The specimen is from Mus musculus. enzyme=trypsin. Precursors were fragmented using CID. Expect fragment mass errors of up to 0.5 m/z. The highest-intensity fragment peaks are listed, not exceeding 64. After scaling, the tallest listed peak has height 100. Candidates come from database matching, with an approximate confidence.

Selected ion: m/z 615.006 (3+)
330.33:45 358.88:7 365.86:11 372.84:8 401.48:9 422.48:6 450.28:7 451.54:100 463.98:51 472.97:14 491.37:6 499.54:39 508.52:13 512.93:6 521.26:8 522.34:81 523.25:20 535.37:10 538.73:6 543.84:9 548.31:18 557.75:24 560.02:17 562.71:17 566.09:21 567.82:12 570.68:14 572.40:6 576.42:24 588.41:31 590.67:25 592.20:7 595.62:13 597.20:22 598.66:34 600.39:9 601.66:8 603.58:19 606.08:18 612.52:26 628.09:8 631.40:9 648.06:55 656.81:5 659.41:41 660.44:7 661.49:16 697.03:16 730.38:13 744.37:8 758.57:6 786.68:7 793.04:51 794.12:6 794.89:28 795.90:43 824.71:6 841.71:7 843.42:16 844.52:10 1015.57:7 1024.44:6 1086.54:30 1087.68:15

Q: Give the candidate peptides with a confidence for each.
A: [+304.2071]-WAS[+79.9663]LVTAAHAK[+304.2071] [very high]

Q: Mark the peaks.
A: 330.33: y3++ | 401.48: y5++ | 451.54: y1 | 472.97: b6-H3PO4++ | 491.37: b1 | 508.52: b7-H3PO4++ | 512.93: b6-H2O++ | 522.34: y2 | 523.25: y2 isotope | 543.84: b8-H3PO4++ | 557.75: b7++ or y8++ | 612.52: b9-H3PO4++ | 628.09: y10-H3PO4++ | 631.40: b3-H3PO4 | 648.06: b10-H3PO4++ | 659.41: y3 | 660.44: y3 isotope | 661.49: b9++ | 697.03: b10++ | 730.38: y4 | 1015.57: b7-H3PO4

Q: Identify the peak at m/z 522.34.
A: m/z 522.34 is labelled y2, which refers to the last 2 residues (AK), charge 1+.